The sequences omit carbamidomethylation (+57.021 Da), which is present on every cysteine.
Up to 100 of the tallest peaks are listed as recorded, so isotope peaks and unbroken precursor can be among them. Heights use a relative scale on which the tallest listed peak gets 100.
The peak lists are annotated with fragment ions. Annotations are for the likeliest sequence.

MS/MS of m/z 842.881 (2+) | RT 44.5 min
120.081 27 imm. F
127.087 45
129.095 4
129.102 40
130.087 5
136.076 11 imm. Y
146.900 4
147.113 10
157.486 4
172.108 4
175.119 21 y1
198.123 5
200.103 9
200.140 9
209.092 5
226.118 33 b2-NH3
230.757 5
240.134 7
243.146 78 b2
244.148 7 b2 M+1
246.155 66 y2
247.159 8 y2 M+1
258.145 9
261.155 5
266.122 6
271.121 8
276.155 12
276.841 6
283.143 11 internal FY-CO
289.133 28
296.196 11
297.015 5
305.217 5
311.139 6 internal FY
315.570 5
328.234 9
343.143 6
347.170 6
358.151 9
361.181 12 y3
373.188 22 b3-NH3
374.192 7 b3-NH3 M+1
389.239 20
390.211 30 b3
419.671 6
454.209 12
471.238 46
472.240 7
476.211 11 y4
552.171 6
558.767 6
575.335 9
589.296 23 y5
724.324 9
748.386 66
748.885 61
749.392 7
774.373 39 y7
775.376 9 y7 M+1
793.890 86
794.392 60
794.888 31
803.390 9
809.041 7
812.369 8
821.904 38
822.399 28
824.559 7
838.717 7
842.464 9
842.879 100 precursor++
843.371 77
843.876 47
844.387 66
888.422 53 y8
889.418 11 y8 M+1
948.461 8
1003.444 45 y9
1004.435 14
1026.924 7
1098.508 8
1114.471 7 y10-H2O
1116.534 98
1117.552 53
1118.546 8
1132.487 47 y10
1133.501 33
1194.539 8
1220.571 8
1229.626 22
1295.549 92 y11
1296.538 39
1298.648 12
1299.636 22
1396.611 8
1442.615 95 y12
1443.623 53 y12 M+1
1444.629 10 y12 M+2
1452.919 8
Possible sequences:
#1 [+43.0058]-AKFYEDNGQLDDAR	0.99
PTMs: carbamylation on the N-terminus | Molecular formula: C71H105N21O27 | Explained intensity: 40% | From protein: Pre-mRNA-splicing factor SYF1 (XAB2, Q9HCS7) | Residues: 402-415 | Measured neutral mass: 1683.747 Da | Stretches of unproven order: A1-K2, G8-Q9

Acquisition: The sample material stems from Homo sapiens. Conditions of this sample: strain: LoVo. Note that fragmentation was by HCD.